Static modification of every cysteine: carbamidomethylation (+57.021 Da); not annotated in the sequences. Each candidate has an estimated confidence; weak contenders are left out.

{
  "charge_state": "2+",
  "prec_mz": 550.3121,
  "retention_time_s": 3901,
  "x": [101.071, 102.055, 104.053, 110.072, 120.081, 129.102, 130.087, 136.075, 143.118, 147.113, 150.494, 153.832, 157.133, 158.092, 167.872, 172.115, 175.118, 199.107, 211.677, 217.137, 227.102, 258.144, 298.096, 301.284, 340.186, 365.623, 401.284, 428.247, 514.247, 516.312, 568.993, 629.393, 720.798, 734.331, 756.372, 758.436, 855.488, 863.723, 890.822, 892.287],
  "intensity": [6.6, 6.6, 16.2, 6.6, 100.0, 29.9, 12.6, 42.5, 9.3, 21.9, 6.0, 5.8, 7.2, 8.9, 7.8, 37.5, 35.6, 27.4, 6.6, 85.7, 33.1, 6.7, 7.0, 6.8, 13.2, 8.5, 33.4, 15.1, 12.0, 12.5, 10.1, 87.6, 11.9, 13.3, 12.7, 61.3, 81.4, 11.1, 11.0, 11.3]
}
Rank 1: MIPEIDLLR (near certain)
Calculated mass: 1098.6107 Da; Mass error: -1.0 ppm; Share of listed intensity explained: 55%; Cleavages seen: 6 of 8; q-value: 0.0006; Observed mass: 1098.610 Da
Identified fragments:
102.055	E immonium
104.053	M immonium
158.092	y1-NH3
175.118	y1
199.107	int(PE-CO)
217.137	a2
227.102	int(PE)
340.186	int(IPE)
401.284	y3
428.247	y7++
516.312	y4
629.393	y5
758.436	y6
855.488	y7

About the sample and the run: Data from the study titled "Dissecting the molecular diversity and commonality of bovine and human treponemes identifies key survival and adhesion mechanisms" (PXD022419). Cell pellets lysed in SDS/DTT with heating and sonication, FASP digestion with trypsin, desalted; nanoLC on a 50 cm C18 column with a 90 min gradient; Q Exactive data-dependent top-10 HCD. The protein sample was treated with trypsin for digestion. The mass spectrometer used for acquisition was Q Exactive.